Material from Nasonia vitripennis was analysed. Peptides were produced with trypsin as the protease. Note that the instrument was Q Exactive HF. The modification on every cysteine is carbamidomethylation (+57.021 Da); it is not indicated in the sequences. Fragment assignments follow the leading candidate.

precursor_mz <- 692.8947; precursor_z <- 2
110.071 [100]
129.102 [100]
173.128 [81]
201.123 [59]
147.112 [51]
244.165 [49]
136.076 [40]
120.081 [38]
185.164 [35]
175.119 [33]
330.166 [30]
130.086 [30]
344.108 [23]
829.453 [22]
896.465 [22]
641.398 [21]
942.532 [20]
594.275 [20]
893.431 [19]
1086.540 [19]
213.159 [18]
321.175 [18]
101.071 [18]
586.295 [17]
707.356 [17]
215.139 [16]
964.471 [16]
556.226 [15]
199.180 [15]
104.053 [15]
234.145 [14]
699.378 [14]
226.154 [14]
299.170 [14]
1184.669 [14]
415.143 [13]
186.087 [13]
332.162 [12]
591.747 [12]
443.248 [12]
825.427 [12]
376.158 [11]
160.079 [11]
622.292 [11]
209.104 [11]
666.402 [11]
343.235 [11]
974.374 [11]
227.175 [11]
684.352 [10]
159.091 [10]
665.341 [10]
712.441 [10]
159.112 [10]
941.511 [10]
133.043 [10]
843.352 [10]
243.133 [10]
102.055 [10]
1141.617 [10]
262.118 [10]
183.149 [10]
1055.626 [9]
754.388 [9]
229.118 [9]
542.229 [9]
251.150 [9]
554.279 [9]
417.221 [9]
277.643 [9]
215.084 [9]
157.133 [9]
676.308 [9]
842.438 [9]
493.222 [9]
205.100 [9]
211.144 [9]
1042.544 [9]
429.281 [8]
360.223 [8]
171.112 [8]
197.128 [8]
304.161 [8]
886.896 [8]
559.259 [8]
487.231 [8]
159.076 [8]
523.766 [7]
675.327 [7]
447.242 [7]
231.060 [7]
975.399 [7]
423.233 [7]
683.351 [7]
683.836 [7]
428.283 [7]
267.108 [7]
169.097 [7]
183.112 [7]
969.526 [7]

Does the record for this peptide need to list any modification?
Modifications to report: none.

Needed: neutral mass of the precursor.
1383.775 Da. Working: subtract the proton mass 1.00728 from the m/z, then multiply by 2.

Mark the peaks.
m/z 147.112: y1
m/z 244.165: y2
m/z 343.235: y3
m/z 666.402: y6
m/z 829.453: y7
m/z 942.532: y8
m/z 1055.626: y9
m/z 1184.669: y10
m/z 201.123: b2
m/z 330.166: b3
m/z 443.248: b4
m/z 1042.544: b9
m/z 1141.617: b10
m/z 129.102: y1-H2O
m/z 130.086: y1-NH3
m/z 226.154: y2-H2O
m/z 183.112: b2-H2O
m/z 173.128: a2
m/z 423.233: internal SHVV
m/z 487.231: internal YSHV
m/z 102.055: imm(E)
m/z 110.071: imm(H)
m/z 136.076: imm(Y)

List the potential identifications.
TVELLYSHVVPK
Posterior probability: 99%

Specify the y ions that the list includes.
y1, y2, y3, y6, y7, y8, y9 and y10.

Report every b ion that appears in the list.
b2, b3, b4, b9 and b10.

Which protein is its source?
Phosphate carrier protein, mitochondrial (A0A7M7GD93), residues 216 to 227.